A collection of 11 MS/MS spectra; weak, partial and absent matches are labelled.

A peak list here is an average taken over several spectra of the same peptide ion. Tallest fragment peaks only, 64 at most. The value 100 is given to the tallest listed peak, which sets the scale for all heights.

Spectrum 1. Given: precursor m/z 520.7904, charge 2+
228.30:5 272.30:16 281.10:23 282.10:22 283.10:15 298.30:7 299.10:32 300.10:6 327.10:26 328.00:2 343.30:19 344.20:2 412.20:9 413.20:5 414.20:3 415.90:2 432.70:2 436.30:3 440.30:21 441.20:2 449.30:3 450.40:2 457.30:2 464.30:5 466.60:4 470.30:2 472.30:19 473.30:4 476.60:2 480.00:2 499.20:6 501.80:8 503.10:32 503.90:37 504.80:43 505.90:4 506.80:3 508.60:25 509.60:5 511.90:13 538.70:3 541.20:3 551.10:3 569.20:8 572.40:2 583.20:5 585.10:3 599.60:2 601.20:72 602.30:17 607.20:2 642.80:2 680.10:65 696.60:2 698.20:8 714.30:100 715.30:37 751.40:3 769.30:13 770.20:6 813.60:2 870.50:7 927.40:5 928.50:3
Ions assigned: {"272.30": "y2", "299.10": "a4", "327.10": "b4", "343.30": "y3", "412.20": "a5", "440.30": "b5", "441.20": "b5 isotope", "464.30": "y9^2+", "472.30": "y4", "473.30": "y4 isotope", "511.90": "precursor-18^2+", "551.10": "b6-18", "569.20": "b6", "583.20": "y5-18", "601.20": "y5", "602.30": "y5 isotope", "698.20": "b7", "714.30": "y6", "715.30": "y6 isotope", "751.40": "b8-18", "769.30": "b8", "770.20": "b8 isotope", "870.50": "y8", "927.40": "y9", "928.50": "y9 isotope"}
Likeliest peptide: LGGVIEEAPR
Confidence: 99%
PTMs: none

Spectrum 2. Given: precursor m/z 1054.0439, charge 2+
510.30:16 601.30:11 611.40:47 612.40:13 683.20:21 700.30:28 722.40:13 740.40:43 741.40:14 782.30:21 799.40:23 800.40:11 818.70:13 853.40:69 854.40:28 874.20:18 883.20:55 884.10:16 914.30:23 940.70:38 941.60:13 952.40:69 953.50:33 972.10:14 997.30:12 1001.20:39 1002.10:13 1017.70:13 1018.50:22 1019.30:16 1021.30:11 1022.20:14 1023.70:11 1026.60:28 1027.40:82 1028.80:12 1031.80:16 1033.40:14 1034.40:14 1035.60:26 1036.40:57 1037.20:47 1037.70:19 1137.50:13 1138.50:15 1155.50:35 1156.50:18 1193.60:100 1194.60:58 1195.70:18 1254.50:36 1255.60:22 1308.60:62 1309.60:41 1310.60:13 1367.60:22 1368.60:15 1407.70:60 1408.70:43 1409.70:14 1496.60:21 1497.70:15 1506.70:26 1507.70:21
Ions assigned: {"510.30": "y4", "601.30": "b5", "611.40": "y5", "612.40": "y5 isotope", "683.20": "b6-17", "700.30": "b6", "740.40": "y6", "741.40": "y6 isotope", "782.30": "b7-17", "799.40": "b7", "800.40": "b7 isotope", "853.40": "y7", "854.40": "y7 isotope", "883.20": "y15^2+", "914.30": "b8", "940.70": "y16^2+", "952.40": "y8", "953.50": "y8 isotope", "1137.50": "b10-18", "1138.50": "b10-17", "1155.50": "b10", "1156.50": "b10 isotope", "1193.60": "y10", "1194.60": "y10 isotope", "1254.50": "b11", "1255.60": "b11 isotope", "1308.60": "y11", "1309.60": "y11 isotope", "1367.60": "b12", "1368.60": "b12 isotope", "1407.70": "y12", "1408.70": "y12 isotope", "1496.60": "b13", "1497.70": "b13 isotope", "1506.70": "y13", "1507.70": "y13 isotope"}
Likeliest peptide: NLDEEVVDKIVLETSFEK
Confidence: 99%
PTMs: none

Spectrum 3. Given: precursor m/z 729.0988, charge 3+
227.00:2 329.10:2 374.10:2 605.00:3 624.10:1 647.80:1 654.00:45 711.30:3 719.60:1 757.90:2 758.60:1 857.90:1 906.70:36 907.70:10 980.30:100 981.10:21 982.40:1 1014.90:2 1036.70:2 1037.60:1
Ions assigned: {"227.00": "b2", "605.00": "y16^3+", "654.00": "y17^3+", "906.70": "y16^2+", "980.30": "y17^2+"}
Likeliest peptide: IIFPSIMLLPLTWLSANKK
Confidence: 90%
PTMs: none

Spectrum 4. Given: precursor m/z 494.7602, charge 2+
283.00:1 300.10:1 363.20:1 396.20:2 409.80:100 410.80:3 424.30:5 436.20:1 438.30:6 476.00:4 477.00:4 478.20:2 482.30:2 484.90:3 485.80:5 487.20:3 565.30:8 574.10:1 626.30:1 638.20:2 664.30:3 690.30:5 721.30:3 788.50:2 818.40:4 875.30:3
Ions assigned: {"363.20": "y3", "409.80": "y8^2+", "424.30": "b5", "438.30": "y9^2+", "485.80": "precursor-18^2+", "565.30": "y5", "626.30": "b7", "664.30": "y6", "818.40": "y8", "875.30": "y9"}
Likeliest peptide: LGPGVSDICK
Confidence: 99%
PTMs: none

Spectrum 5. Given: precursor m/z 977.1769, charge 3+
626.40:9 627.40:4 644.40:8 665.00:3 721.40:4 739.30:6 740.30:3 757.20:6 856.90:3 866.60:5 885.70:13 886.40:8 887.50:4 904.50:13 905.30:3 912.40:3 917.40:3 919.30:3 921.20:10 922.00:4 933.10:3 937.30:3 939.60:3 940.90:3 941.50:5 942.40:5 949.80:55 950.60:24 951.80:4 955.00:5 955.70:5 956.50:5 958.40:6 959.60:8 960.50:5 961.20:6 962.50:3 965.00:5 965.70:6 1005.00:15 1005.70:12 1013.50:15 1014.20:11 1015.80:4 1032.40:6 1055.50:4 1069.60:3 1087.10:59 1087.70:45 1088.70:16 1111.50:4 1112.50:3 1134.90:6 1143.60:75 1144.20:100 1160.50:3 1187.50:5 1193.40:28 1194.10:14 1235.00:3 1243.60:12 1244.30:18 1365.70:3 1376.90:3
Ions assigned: {"626.40": "b6-18", "644.40": "b6", "885.70": "y17^2+", "904.50": "b8", "921.20": "y18^2+", "949.80": "y19^2+", "950.60": "y8", "1013.50": "y20^2+", "1069.60": "y9-18", "1087.10": "y21^2+", "1087.70": "y9", "1088.70": "y9 isotope", "1143.60": "y22^2+ or b11-17", "1193.40": "y23^2+", "1243.60": "y24^2+"}
Likeliest peptide: LSDQTVLFQGAGEAALGIAHLIVM(ox)AMEK
Confidence: 60%
Also possible: LSDQTVLFQGAGEAALGIAHLIVMAM(ox)EK, 40%

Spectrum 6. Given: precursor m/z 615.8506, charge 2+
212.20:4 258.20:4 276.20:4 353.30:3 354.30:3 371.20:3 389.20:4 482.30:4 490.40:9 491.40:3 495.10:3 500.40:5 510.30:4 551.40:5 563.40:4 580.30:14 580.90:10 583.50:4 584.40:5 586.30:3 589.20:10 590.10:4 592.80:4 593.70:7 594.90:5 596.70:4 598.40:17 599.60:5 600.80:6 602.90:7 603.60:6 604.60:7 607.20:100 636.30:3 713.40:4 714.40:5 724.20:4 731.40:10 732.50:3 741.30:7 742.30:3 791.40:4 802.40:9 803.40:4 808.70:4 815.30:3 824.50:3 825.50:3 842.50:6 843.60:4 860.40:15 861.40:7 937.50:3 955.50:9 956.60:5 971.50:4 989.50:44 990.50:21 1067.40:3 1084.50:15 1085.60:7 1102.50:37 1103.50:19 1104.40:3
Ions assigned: {"258.20": "y2-18", "276.20": "y2", "353.30": "b3-18", "354.30": "b3-17", "389.20": "y3", "482.30": "b4-18", "490.40": "y4", "491.40": "y4 isotope", "500.40": "b4", "586.30": "y5-17", "607.20": "precursor-18^2+", "714.40": "y6-17", "731.40": "y6", "732.50": "y6 isotope", "741.30": "b6", "742.30": "b6 isotope", "824.50": "b7-18", "825.50": "b7-17", "860.40": "y7", "861.40": "y7 isotope", "937.50": "b8-18", "955.50": "b8", "956.60": "b8 isotope", "971.50": "y8-18", "989.50": "y8", "990.50": "y8 isotope", "1084.50": "b9", "1102.50": "y9", "1103.50": "y9 isotope"}
Likeliest peptide: KIEEQITLEK
Confidence: 99%
PTMs: none

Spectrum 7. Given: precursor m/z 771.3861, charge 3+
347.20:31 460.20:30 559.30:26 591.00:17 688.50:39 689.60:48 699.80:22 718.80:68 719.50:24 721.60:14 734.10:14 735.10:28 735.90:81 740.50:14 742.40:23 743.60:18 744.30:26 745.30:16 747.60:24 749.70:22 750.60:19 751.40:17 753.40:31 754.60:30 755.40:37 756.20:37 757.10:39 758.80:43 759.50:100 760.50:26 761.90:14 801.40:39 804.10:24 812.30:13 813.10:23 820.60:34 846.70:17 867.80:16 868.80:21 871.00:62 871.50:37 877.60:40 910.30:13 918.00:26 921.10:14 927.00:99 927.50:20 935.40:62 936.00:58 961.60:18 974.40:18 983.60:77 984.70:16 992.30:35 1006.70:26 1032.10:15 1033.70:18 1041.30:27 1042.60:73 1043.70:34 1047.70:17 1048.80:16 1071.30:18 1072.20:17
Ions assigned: {"347.20": "y3", "460.20": "y4", "559.30": "y5", "591.00": "y10^2+", "688.50": "y6", "699.80": "b12^2+", "744.30": "b7", "745.30": "b7 isotope", "747.60": "b13-18^2+", "756.20": "b13^2+", "801.40": "y7", "804.10": "b14-18^2+", "813.10": "b14^2+", "820.60": "y14^2+", "871.00": "y15^2+", "877.60": "b15^2+", "918.00": "b16-18^2+", "927.00": "b16^2+", "935.40": "y16^2+", "983.60": "b17^2+", "992.30": "y17^2+", "1032.10": "b18-18^2+", "1041.30": "b18^2+", "1042.60": "y18^2+"}
Likeliest peptide: LDTLETAC(cam)EVHEILEVLDGR
Confidence: 99%
PTMs: carbamidomethylation on C8

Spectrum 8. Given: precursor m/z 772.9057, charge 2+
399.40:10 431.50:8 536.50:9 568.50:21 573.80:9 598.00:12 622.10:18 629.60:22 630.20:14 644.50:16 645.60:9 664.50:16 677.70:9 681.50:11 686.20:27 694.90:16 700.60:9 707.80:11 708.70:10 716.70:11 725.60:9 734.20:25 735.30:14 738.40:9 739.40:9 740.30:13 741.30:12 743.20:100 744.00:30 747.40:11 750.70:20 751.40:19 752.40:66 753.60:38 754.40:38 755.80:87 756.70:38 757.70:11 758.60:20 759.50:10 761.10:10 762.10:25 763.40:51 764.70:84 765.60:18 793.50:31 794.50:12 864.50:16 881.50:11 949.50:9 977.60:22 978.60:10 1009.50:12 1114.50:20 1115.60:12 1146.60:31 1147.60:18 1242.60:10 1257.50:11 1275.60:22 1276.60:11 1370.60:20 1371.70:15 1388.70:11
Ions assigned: {"399.40": "b3", "536.50": "b4", "568.50": "y4", "573.80": "y9^2+", "664.50": "b5", "681.50": "y5", "752.40": "y6", "753.60": "y6 isotope", "793.50": "b6", "794.50": "b6 isotope", "864.50": "b7", "881.50": "y7", "977.60": "b8", "978.60": "b8 isotope", "1009.50": "y8", "1114.50": "b9", "1115.60": "b9 isotope", "1146.60": "y9", "1147.60": "y9 isotope", "1242.60": "b10", "1275.60": "y10", "1276.60": "y10 isotope", "1370.60": "b11", "1371.70": "b11 isotope"}
Likeliest peptide: LREHQEALHQQR
Confidence: 99%
PTMs: none

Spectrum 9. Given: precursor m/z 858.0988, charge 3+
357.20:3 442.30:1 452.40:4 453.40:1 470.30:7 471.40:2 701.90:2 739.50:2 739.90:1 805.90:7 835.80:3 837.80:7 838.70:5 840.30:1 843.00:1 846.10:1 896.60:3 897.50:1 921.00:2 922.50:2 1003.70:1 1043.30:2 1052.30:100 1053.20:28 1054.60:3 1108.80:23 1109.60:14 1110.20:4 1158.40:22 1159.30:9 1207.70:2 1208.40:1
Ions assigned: {"357.20": "b4", "452.40": "b5-18", "453.40": "b5-18 isotope", "1052.30": "y18^2+", "1108.80": "y19^2+", "1158.40": "y20^2+"}
Likeliest peptide: GTVVIPTLDSLLYDSHEFPDPEK
Confidence: 90%
PTMs: none

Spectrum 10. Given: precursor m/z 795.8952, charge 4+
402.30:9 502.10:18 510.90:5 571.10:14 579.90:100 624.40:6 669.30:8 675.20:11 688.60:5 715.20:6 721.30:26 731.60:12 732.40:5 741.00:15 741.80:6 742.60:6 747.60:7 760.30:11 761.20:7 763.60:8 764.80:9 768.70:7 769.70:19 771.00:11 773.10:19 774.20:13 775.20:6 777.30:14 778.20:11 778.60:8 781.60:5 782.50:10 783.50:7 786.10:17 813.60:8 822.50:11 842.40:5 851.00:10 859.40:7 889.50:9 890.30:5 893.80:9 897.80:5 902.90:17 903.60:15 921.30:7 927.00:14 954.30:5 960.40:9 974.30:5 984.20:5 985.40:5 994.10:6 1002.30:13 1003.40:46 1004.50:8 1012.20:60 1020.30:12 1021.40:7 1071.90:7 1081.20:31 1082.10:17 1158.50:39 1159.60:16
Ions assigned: {"402.30": "y3 or b4", "579.90": "y10^2+", "721.30": "y20^3+", "741.00": "y13^2+", "773.10": "b17^2+", "822.50": "b18^2+", "851.00": "b19^2+", "859.40": "y7", "902.90": "y17^2+", "974.30": "y8", "1002.30": "b12-18", "1012.20": "b22^2+", "1020.30": "b12", "1021.40": "b12 isotope", "1081.20": "y20^2+", "1158.50": "y10", "1159.60": "y10 isotope"}
Likeliest peptide: ISNSASSSGTGAPMKPAVGPPQPSDQDTLVQR
Confidence: 90%
PTMs: none

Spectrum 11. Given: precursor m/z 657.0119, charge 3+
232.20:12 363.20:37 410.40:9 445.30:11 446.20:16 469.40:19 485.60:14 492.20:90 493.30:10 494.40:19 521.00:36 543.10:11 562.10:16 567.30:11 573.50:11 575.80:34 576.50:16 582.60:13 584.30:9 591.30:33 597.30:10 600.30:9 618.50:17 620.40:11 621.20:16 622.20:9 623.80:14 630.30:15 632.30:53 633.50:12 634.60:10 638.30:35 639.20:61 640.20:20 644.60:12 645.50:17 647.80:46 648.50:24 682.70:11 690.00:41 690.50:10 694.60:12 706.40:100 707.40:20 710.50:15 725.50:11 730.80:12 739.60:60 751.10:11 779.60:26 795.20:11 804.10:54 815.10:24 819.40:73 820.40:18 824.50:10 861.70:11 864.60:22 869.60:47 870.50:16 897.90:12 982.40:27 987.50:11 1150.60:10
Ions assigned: {"232.20": "y2", "363.20": "y3", "410.40": "y7^2+", "469.40": "b4", "492.20": "y4", "493.30": "y4 isotope", "494.40": "b9^2+", "573.50": "y9^2+", "575.80": "b10^2+", "591.30": "y5", "597.30": "b6", "630.30": "y10^2+", "632.30": "b11^2+", "690.00": "b12^2+", "706.40": "y6", "707.40": "y6 isotope", "710.50": "b7", "739.60": "b13^2+", "751.10": "y13^2+", "804.10": "b14^2+", "819.40": "y7", "820.40": "y7 isotope", "824.50": "b8", "869.60": "b15^2+", "897.90": "b16^2+", "982.40": "y8", "987.50": "b9", "1150.60": "b10"}
Likeliest peptide: KQLVAGINYYLDVEMGR
Confidence: 99%
PTMs: none

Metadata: Origin (species): Rattus norvegicus. Ion dissociation was performed by CID. Fragment m/z values are accurate only to about 0.5.